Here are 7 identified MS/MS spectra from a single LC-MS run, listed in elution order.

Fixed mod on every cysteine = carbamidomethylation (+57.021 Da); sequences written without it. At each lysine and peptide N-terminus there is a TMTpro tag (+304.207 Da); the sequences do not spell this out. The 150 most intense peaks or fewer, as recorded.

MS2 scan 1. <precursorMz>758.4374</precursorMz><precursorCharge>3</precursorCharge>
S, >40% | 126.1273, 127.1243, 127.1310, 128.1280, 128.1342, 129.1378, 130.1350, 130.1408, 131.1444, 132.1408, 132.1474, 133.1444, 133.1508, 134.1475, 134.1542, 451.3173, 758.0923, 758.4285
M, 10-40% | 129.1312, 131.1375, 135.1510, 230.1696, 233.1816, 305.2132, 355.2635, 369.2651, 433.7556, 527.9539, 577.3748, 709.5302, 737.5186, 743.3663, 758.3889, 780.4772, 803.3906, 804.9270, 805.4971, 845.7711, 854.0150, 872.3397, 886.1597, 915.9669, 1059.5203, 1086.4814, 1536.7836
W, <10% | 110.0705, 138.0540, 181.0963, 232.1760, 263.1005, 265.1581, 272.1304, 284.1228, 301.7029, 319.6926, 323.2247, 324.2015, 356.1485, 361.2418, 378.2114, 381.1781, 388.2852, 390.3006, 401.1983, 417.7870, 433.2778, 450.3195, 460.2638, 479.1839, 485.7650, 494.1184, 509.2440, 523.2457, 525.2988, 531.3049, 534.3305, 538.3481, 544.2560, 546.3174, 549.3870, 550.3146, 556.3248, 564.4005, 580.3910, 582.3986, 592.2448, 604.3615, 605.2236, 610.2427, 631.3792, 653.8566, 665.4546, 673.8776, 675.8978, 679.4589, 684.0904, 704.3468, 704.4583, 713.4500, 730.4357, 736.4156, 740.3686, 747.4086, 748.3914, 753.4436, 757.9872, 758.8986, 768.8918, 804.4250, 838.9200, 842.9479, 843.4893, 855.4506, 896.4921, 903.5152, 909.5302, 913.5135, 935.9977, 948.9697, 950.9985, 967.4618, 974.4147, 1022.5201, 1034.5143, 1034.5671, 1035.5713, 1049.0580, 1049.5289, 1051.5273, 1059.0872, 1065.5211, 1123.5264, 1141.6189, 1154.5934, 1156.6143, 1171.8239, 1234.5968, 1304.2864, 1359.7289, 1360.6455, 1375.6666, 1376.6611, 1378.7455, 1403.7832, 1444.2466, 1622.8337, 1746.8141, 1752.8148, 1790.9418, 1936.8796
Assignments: reporter ion = 126.1273 | reporter ion = 127.1243 | reporter ion = 127.1310 | reporter ion = 128.1280 | reporter ion = 128.1342 | reporter ion = 129.1312 | reporter ion = 129.1378 | reporter ion = 130.1350 | reporter ion = 130.1408 | reporter ion = 131.1375 | reporter ion = 131.1444 | reporter ion = 132.1408 | reporter ion = 132.1474 | reporter ion = 133.1444 | reporter ion = 133.1508 | reporter ion = 134.1475 | reporter ion = 134.1542 | reporter ion = 135.1510 | PGE internal = 284.1228 | cleaved tag = 305.2132 | b1++ = 369.2651 | PPGE internal = 381.1781 | b2++ = 417.7870 | y1 = 451.3173 | y2 = 564.4005 | PPGEND internal = 610.2427 | y3 = 665.4546 | b7++ = 673.8776 | a1 = 709.5302 | b1 = 737.5186 | b8++ = 747.4086 | y11++ = 768.8918 | y4 = 780.4772 | b9++ = 804.9270 | b10++ = 855.4506 | y5-H2O = 909.5302 | y7 = 1156.6143 | y11 = 1536.7836
Putative peptide: KPPGENDFDTIK - 0.99
Bond coverage: 8 of 11
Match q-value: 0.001
Protein match: Microtubule-associated serine/threonine-protein kinase 1 (MAST1, Q9Y2H9)

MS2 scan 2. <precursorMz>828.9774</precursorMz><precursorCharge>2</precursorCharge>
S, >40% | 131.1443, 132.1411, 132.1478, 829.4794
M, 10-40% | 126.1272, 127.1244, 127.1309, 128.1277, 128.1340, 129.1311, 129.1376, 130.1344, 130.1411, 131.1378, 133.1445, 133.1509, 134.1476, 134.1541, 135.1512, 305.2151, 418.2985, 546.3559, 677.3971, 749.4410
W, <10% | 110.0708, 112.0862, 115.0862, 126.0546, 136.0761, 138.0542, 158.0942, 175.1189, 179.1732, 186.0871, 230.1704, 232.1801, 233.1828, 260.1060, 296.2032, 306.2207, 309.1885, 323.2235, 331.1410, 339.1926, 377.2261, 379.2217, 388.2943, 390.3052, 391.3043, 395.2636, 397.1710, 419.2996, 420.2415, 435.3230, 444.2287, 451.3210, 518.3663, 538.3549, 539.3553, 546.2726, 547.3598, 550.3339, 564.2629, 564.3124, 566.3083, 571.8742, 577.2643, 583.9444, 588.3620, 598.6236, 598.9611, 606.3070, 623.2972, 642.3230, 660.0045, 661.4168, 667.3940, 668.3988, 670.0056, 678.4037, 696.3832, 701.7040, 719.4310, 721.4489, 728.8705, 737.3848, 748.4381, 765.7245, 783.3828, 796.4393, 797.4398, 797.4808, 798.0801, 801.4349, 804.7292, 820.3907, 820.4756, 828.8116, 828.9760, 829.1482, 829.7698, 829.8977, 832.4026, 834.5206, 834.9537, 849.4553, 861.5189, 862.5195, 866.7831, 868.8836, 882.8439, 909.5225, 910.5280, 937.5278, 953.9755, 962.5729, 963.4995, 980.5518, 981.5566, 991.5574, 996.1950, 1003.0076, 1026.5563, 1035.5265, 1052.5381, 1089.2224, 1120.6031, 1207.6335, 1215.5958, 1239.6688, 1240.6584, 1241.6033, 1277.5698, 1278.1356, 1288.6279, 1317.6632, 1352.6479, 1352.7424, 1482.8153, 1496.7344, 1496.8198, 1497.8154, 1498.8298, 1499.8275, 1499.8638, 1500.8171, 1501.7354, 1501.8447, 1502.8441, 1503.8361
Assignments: reporter ion = 126.1272 | reporter ion = 127.1244 | reporter ion = 127.1309 | reporter ion = 128.1277 | reporter ion = 128.1340 | reporter ion = 129.1311 | reporter ion = 129.1376 | reporter ion = 130.1344 | reporter ion = 130.1411 | reporter ion = 131.1378 | reporter ion = 131.1443 | reporter ion = 132.1411 | reporter ion = 132.1478 | reporter ion = 133.1445 | reporter ion = 133.1509 | reporter ion = 134.1476 | reporter ion = 134.1541 | reporter ion = 135.1512 | cleaved tag = 305.2151 | cleaved tag M+1 = 306.2207 | QMA internal = 331.1410 | a1 = 390.3052 | b1 = 418.2985 | b1 M+1 = 419.2996 | QMAI internal = 444.2287 | y1 = 451.3210 | a2 = 518.3663 | y2 = 538.3549 | y2 M+1 = 539.3553 | b2 = 546.3559 | b2 M+1 = 547.3598 | y3 = 667.3940 | y3 M+1 = 668.3988 | b3 = 677.3971 | b3 M+1 = 678.4037 | b4 = 748.4381 | y4 = 796.4393 | y4 M+1 = 797.4398 | prec++ = 828.9760 | b5 = 861.5189 | y5 = 909.5225 | y6 = 980.5518 | y6 M+1 = 981.5566 | y8 = 1239.6688
Putative peptide: LQMAIEESK - 0.99
Bond coverage: 8 of 8
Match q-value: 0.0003
Protein match: Epsin-1 (EPN1, Q9Y6I3)

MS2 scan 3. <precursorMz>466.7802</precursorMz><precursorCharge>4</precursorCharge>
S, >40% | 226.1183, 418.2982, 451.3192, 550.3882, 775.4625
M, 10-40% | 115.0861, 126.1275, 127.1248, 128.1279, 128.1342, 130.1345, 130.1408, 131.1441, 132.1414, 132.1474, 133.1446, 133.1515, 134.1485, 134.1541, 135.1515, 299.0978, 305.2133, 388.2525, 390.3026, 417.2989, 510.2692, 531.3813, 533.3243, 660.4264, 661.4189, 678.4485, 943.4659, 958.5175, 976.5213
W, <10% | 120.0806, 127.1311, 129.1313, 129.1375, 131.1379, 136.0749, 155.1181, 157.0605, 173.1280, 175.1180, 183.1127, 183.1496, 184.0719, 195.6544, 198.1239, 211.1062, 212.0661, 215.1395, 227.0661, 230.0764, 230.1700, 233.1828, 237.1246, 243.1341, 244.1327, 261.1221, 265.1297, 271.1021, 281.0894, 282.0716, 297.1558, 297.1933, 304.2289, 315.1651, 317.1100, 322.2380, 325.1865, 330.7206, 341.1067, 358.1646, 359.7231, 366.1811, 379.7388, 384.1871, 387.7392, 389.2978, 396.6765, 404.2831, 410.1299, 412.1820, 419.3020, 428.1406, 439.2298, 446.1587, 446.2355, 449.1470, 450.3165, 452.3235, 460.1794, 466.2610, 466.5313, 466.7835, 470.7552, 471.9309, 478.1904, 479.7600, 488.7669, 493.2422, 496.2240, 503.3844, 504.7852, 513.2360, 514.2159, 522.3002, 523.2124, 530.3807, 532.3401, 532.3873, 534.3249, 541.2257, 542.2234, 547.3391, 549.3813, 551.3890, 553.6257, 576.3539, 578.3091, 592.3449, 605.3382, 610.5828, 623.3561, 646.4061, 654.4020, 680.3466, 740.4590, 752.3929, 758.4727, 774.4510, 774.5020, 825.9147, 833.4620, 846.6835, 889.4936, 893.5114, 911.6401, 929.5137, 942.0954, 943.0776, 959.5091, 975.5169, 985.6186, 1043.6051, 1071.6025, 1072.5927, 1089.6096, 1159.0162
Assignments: reporter ion = 126.1275 | reporter ion = 127.1248 | reporter ion = 127.1311 | reporter ion = 128.1279 | reporter ion = 128.1342 | reporter ion = 129.1313 | reporter ion = 129.1375 | reporter ion = 130.1345 | reporter ion = 130.1408 | reporter ion = 131.1379 | reporter ion = 131.1441 | reporter ion = 132.1414 | reporter ion = 132.1474 | reporter ion = 133.1446 | reporter ion = 133.1515 | reporter ion = 134.1485 | reporter ion = 134.1541 | reporter ion = 135.1515 | PQ-CO internal = 198.1239 | LE-CO internal = 215.1395 | PQ internal = 226.1183 | DN internal = 230.0764 | LE internal = 243.1341 | NSI-H2O internal = 297.1558 | DNS-H2O internal = 299.0978 | cleaved tag = 305.2133 | NSI internal = 315.1651 | DNS internal = 317.1100 | PQV internal = 325.1865 | y4-NH3++ = 379.7388 | y4++ = 388.2525 | a1 = 390.3026 | b1 = 418.2982 | b1 M+1 = 419.3020 | y1 = 451.3192 | y1 M+1 = 452.3235 | prec++++ = 466.7835 | a2 = 503.3844 | b2 = 531.3813 | b2 M+1 = 532.3873 | y2 = 550.3882 | y2 M+1 = 551.3890 | b3 = 660.4264 | y3-NH3 = 661.4189 | y3 = 678.4485 | y4-NH3 = 758.4727 | b5 = 889.4936 | b6-H2O = 958.5175 | b6 = 976.5213 | b7-H2O = 1071.6025 | b7-NH3 = 1072.5927 | b7 = 1089.6096
Putative peptide: ILEDNSIPQVK - 0.99
Bond coverage: 9 of 10
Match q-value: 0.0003
Protein match: Pyruvate dehydrogenase E1 component subunit beta, mitochondrial (PDHB, P11177)

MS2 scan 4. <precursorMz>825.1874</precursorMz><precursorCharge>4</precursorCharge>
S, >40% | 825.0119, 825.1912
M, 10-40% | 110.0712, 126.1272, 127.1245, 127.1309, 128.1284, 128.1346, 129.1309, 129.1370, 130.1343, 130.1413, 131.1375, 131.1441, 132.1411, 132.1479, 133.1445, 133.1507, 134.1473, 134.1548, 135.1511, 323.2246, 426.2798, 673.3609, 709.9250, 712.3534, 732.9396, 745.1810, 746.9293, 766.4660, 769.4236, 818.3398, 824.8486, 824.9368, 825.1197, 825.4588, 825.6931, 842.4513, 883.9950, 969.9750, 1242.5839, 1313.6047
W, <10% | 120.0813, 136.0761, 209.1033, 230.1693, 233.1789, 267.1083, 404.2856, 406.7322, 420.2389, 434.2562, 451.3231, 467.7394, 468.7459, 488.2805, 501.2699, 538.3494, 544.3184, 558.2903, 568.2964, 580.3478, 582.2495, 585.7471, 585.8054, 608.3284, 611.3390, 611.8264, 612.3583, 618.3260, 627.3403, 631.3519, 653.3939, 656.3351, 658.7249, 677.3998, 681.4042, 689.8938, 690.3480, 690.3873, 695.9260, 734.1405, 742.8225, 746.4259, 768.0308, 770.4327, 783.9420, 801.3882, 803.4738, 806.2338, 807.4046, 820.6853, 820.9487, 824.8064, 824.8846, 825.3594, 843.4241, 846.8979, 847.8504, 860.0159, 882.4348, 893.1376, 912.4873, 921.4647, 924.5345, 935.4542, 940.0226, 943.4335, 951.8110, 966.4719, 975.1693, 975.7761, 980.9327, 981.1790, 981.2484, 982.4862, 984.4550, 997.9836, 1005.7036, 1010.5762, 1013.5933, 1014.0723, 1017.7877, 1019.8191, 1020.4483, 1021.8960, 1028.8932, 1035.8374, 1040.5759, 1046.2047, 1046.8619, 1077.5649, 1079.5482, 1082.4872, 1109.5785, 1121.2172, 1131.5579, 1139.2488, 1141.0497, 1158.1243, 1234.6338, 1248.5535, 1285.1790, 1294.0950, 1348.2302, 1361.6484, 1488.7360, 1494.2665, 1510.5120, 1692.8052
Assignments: imm(H) = 110.0712 | imm(F) = 120.0813 | reporter ion = 126.1272 | reporter ion = 127.1245 | reporter ion = 127.1309 | reporter ion = 128.1284 | reporter ion = 128.1346 | reporter ion = 129.1309 | reporter ion = 129.1370 | reporter ion = 130.1343 | reporter ion = 130.1413 | reporter ion = 131.1375 | reporter ion = 131.1441 | reporter ion = 132.1411 | reporter ion = 132.1479 | reporter ion = 133.1445 | reporter ion = 133.1507 | reporter ion = 134.1473 | reporter ion = 134.1548 | reporter ion = 135.1511 | imm(Y) = 136.0761 | b2++ = 426.2798 | y4 = 544.3184 | y5-NH3 = 656.3351 | y5 = 673.3609 | b7++ = 690.3873 | b8++ = 746.9293 | b9++ = 803.4738 | prec-H2O++++ = 820.6853 | prec++++ = 825.1912 | y14++ = 846.8979 | b10++ = 860.0159 | b11++ = 924.5345 | y7 = 935.4542 | y11 = 1313.6047 | y14 = 1692.8052
Putative peptide: NKPDSTQLILEHAGSYFDEIQQR - 0.99
Bond coverage: 10 of 22
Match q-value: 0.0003
Protein match: Triple functional domain protein (TRIO, O75962)

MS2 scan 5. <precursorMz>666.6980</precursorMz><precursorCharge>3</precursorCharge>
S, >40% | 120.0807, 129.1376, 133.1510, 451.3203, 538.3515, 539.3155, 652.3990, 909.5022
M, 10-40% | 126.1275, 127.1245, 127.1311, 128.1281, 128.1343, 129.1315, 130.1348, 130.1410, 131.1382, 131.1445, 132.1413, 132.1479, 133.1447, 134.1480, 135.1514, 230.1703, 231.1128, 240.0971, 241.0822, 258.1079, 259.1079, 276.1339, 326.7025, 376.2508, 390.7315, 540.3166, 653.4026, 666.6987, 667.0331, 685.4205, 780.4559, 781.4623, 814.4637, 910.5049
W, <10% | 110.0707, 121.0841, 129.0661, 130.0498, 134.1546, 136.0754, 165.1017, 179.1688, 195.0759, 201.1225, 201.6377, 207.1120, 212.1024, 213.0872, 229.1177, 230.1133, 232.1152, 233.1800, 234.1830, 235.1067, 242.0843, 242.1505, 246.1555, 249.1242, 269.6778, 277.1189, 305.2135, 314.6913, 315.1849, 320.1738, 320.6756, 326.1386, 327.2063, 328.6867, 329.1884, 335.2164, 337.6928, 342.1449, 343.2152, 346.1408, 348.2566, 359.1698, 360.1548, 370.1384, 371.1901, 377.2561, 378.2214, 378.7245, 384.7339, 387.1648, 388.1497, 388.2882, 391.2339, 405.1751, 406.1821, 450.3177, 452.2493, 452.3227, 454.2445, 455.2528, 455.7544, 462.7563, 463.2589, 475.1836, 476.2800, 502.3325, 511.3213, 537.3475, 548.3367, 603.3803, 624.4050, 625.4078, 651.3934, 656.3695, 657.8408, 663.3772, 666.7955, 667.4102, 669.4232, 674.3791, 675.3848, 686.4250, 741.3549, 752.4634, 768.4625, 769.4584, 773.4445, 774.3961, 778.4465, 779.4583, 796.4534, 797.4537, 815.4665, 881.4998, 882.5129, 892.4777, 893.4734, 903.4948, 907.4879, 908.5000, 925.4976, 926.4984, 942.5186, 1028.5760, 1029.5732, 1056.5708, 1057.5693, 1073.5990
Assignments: imm(F) = 120.0807 | imm(F) M+1 = 121.0841 | reporter ion = 126.1275 | reporter ion = 127.1245 | reporter ion = 127.1311 | reporter ion = 128.1281 | reporter ion = 128.1343 | reporter ion = 129.1315 | reporter ion = 129.1376 | reporter ion = 130.1348 | reporter ion = 130.1410 | reporter ion = 131.1382 | reporter ion = 131.1445 | reporter ion = 132.1413 | reporter ion = 132.1479 | reporter ion = 133.1447 | reporter ion = 133.1510 | reporter ion = 134.1480 | reporter ion = 134.1546 | reporter ion = 135.1514 | imm(Y) = 136.0754 | FS-CO internal = 207.1120 | QE-CO internal = 230.1133 | FS internal = 235.1067 | QE-H2O internal = 240.0971 | IQ internal = 242.1505 | EF-CO internal = 249.1242 | QE internal = 258.1079 | EF-H2O internal = 259.1079 | y2++ = 269.6778 | FQ internal = 276.1339 | EF internal = 277.1189 | cleaved tag = 305.2135 | y3++ = 343.2152 | a1 = 348.2566 | IQE internal = 371.1901 | b1 = 376.2508 | b1 M+1 = 377.2561 | QEF-H2O internal = 387.1648 | QEF internal = 405.1751 | QEF internal M+1 = 406.1821 | y1 = 451.3203 | y1 M+1 = 452.3227 | y5-H2O++ = 462.7563 | y5-H2O++ M+1 = 463.2589 | a2 = 511.3213 | y2 = 538.3515 | b2 = 539.3155 | b2 M+1 = 540.3166 | a3 = 624.4050 | a3 M+1 = 625.4078 | b3 = 652.3990 | b3 M+1 = 653.4026 | prec+++ = 666.6987 | prec+++ M+1 = 667.0331 | y3-H2O = 667.4102 | y3 = 685.4205 | y3 M+1 = 686.4250 | a4 = 752.4634 | b4 = 780.4559 | b4 M+1 = 781.4623 | y4-H2O = 796.4534 | y4-H2O M+1 = 797.4537 | y4 = 814.4637 | y4 M+1 = 815.4665 | a5 = 881.4998 | b5-NH3 = 892.4777 | b5-NH3 M+1 = 893.4734 | b5 = 909.5022 | b5 M+1 = 910.5049 | y5-NH3 = 925.4976 | y5-NH3 M+1 = 926.4984 | y5 = 942.5186 | a6 = 1028.5760 | a6 M+1 = 1029.5732 | b6 = 1056.5708 | b6 M+1 = 1057.5693
Putative peptide: AYIQEFQEFSK - 0.99
Bond coverage: 10 of 10
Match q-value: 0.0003
Protein match: Olfactomedin-like protein 1 (OLFML1, Q6UWY5)

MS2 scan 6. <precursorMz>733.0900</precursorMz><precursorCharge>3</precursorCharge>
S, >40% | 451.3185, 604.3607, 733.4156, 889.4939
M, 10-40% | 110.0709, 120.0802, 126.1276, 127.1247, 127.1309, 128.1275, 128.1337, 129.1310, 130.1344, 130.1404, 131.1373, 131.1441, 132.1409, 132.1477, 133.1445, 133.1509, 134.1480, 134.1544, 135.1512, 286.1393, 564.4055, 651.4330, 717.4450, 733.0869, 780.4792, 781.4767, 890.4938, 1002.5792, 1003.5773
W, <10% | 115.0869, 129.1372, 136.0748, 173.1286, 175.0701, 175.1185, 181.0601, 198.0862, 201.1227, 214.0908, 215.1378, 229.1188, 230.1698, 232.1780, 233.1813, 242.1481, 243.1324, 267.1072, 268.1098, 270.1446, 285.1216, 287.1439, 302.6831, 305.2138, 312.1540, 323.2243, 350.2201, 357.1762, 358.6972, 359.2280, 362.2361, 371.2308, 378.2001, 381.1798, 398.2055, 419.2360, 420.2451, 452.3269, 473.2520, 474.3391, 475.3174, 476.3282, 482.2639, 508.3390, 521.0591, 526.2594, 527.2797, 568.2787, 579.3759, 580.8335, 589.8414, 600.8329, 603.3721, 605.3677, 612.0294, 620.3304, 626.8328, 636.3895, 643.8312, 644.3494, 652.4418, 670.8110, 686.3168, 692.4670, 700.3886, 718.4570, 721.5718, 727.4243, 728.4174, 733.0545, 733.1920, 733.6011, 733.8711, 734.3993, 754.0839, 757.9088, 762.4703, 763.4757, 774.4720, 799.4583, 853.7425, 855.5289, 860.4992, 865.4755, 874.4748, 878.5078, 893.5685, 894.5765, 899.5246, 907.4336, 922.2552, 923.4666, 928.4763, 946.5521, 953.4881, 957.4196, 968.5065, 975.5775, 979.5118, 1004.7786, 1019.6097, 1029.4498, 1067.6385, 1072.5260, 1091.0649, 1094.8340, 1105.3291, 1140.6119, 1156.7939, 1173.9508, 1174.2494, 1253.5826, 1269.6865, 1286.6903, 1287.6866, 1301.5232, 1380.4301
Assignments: reporter ion = 126.1276 | reporter ion = 127.1247 | reporter ion = 127.1309 | reporter ion = 128.1275 | reporter ion = 128.1337 | reporter ion = 129.1310 | reporter ion = 129.1372 | reporter ion = 130.1344 | reporter ion = 130.1404 | reporter ion = 131.1373 | reporter ion = 131.1441 | reporter ion = 132.1409 | reporter ion = 132.1477 | reporter ion = 133.1445 | reporter ion = 133.1509 | reporter ion = 134.1480 | reporter ion = 134.1544 | reporter ion = 135.1512 | SI-CO internal = 173.1286 | SS internal = 175.0701 | SI internal = 201.1227 | IE-CO internal = 215.1378 | DI internal = 229.1188 | IQ internal = 242.1481 | IE internal = 243.1324 | LGD internal = 286.1393 | LGD internal M+1 = 287.1439 | cleaved tag = 305.2138 | DIQ internal = 357.1762 | b1 = 362.2361 | y1 = 451.3185 | b2 = 475.3174 | y2 = 564.4055 | y8-NH3++ = 589.8414 | b3 = 604.3607 | b3 M+1 = 605.3677 | y3 = 651.4330 | y3 M+1 = 652.4418 | b4 = 717.4450 | prec-NH3+++ = 727.4243 | prec+++ = 733.0869 | y4-H2O = 762.4703 | b5 = 774.4720 | y4 = 780.4792 | y4 M+1 = 781.4767 | b6 = 889.4939 | b6 M+1 = 890.4938 | y5 = 893.5685 | y5 M+1 = 894.5765 | b7 = 1002.5792 | b7 M+1 = 1003.5773 | y7 = 1067.6385 | b10-H2O = 1286.6903 | b10-H2O M+1 = 1287.6866
Putative peptide: GIELGDIQSSIESIK - 0.99
Bond coverage: 13 of 14
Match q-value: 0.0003
Protein match: Oxysterol-binding protein-related protein 8 (OSBPL8, Q9BZF1)

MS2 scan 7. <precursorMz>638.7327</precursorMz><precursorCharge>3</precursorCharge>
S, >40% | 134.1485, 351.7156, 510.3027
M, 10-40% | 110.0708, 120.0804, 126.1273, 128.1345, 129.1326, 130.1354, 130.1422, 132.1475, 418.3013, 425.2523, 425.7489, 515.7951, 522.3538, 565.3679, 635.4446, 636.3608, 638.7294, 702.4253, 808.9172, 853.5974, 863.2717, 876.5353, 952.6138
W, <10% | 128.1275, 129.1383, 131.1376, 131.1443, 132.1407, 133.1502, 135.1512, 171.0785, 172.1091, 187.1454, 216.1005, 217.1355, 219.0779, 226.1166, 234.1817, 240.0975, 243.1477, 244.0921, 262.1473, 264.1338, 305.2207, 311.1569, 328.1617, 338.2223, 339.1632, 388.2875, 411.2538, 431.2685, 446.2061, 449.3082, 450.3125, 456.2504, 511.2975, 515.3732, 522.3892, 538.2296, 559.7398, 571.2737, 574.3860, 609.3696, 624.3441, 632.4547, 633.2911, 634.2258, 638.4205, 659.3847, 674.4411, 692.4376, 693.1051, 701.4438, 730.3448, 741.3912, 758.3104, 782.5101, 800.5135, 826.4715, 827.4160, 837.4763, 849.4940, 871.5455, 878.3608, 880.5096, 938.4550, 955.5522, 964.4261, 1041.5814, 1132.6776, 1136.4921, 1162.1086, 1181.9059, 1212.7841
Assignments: imm(H) = 110.0708 | imm(F) = 120.0804 | reporter ion = 126.1273 | reporter ion = 128.1275 | reporter ion = 128.1345 | reporter ion = 129.1326 | reporter ion = 129.1383 | reporter ion = 130.1354 | reporter ion = 130.1422 | reporter ion = 131.1376 | reporter ion = 131.1443 | reporter ion = 132.1407 | reporter ion = 132.1475 | reporter ion = 133.1502 | reporter ion = 134.1485 | reporter ion = 135.1512 | b3++ = 351.7156 | b1 = 418.3013 | b4++ = 425.2523 | FLGI internal = 431.2685 | b6++ = 510.3027 | y2 = 522.3538 | b2 = 565.3679 | y3 = 635.4446 | prec+++ = 638.7294 | a3 = 674.4411 | b3 = 702.4253 | y4 = 782.5101 | b4 = 849.4940 | y6 = 952.6138 | b7 = 1132.6776 | y8 = 1212.7841
Putative peptide: LFHFLGIFLAK - 0.99
Bond coverage: 9 of 10
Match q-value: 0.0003
Protein match: E3 ubiquitin-protein ligase HECTD1 (HECTD1, Q9ULT8)

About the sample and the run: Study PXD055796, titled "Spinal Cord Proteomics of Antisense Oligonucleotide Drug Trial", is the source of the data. Organism: Homo sapiens. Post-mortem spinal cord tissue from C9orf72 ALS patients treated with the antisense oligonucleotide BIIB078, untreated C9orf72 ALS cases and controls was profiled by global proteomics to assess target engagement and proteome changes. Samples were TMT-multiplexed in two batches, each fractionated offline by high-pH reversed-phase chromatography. Recorded for this sample: run type: fraction series; material: spinal cord tissue; extract: high-pH reversed-phase peptide fraction; fraction: 87. Proteins were proteolysed with trypsin. Acquisition details: instrument Orbitrap Astral, fragmentation HCD.